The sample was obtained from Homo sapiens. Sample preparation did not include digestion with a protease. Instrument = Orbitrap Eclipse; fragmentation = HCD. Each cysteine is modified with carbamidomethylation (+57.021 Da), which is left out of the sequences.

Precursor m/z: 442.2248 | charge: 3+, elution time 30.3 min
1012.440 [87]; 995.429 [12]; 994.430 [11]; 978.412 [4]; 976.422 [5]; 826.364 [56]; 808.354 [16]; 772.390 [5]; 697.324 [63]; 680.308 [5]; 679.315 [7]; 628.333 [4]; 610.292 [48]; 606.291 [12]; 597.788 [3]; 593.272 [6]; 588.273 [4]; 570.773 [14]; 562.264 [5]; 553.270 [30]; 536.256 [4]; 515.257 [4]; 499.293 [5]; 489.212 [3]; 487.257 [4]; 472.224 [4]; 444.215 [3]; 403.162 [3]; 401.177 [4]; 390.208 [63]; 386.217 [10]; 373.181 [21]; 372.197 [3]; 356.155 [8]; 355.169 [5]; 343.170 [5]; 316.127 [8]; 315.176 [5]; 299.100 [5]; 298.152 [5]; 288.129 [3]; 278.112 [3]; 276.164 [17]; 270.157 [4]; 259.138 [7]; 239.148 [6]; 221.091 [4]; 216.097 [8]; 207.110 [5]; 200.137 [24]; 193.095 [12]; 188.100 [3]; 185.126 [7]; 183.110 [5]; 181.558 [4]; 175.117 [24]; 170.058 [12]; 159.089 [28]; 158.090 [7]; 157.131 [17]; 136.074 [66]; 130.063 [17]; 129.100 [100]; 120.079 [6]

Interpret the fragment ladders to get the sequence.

A neutral mass of 1323.653 Da follows from the precursor at m/z 442.2248 with charge 3+.

For the y series, read from the C-terminus and start from water plus a proton (19.018):
y1 175.117: +156.099 = R
y2 276.164: +101.047 = T
y3 390.208: +114.044 = N
y4 553.270: +163.062 = Y
y5 610.292: +57.022 = G
y6 697.324: +87.032 = S
y7 826.364: +129.040 = E
y8 1012.440: +186.076 = W
MH+ - last y ion: 312.22 = tentatively R + R

Beginning at a proton (1.007), read the b ions from the N-terminus:
b2 185.126: +184.119 = a gap (could be A + L/I, in either order)
b4 499.293: +314.167 = a gap (could be K + W, in either order)
b5 628.333: +129.040 = E
b7 772.390: +144.057 = a gap (could be G + S, in either order)

Given the precursor mass, the b ion at 185.126 and the y ion at 1012.440 break bonds that are 128.10 apart: K

These singly charged ions give only part of the sequence: [gap 184.119]KWESGYNTR.

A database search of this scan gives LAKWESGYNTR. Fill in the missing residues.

- LA: calculated 184.121, observed 184.119
Peptide mass: 1323.657 Da (calculated).

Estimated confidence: 0.99
Marked peaks: 1012.440 (y8); 136.074 (Imm-Y); 697.324 (y6); 390.208 (y3); 826.364 (y7); 610.292 (y5); 553.270 (y4); 159.089 (Imm-W); 175.117 (y1); 200.137 (int(AK)); 373.181 (y3-17); 157.131 (a2); 276.164 (y2); 808.354 (y7-18); 570.773 (y9^2+); 193.095 (int(GY-28)); 995.429 (y8-17); 606.291 (y10^2+); 994.430 (y8-18); 386.217 (int(AKW)); 216.097 (int(NT)); 316.127 (int(WE)); 259.138 (y2-17); 158.090 (y1-17); 679.315 (y6-18); 185.126 (b2); 593.272 (y5-17); 499.293 (b4); 562.264 (y9-17^2+); 680.308 (y6-17); 772.390 (b7); 515.257 (int(AKWE)); 628.333 (b5); 221.091 (int(GY)); 597.788 (y10-17^2+); 278.112 (int(YN)); 188.100 (int(NT-28)); 372.197 (y3-18)